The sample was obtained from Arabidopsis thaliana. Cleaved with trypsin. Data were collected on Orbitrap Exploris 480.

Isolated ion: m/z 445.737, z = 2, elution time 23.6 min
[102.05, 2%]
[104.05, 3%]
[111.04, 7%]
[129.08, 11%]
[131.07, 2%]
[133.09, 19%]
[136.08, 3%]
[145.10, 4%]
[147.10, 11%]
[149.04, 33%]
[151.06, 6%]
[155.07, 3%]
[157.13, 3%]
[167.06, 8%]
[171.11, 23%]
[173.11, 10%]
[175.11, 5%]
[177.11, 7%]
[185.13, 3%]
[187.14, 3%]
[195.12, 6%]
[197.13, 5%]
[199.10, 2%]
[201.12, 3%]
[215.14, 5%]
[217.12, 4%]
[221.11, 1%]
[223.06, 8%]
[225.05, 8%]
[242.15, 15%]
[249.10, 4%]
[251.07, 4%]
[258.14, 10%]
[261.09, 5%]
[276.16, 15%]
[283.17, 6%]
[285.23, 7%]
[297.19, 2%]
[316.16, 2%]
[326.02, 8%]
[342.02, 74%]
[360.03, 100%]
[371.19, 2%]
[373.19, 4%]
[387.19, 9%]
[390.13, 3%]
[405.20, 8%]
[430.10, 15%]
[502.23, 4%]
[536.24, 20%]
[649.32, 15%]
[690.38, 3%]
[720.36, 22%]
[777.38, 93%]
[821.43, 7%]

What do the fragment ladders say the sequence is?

With a charge of 2+, the precursor at m/z 445.737 amounts to 889.459 Da as a neutral molecule.

y ions, from the C-terminus, starting at water plus a proton (19.018):
y? 405.20: +386.18 = a gap of unknown composition
y? 536.24: +131.04 = M
y? 649.32: +113.08 = L/I
y? 720.36: +71.04 = A
y? 777.38: +57.02 = G
Mass difference, last y ion to MH+: 113.09 = L/I

b ions read from the N-terminal end; the starting point is a proton (1.007):
b2 171.11: +170.10 = perhaps A + V, or G + L/I (order unknown)
b3 242.15: +71.04 = A

Putting the steps together: LGALM(386.18 Da). This is not a full sequence. L is written for L/I.

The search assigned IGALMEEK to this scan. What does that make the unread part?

386.18: EEK, 386.180 by calculation
Whole peptide: calculated 889.458 Da, measured 889.459.

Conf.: 98%
Fragment annotation:
* 102.05 = imm. E
* 104.05 = imm. M
* 171.11 = b2+
* 242.15 = b3+
* 373.19 = int. GALM
* 387.19 = y3-H2O+
* 390.13 = int. MEE
* 405.20 = y3+
* 536.24 = y4+
* 649.32 = y5+
* 720.36 = y6+
* 777.38 = y7+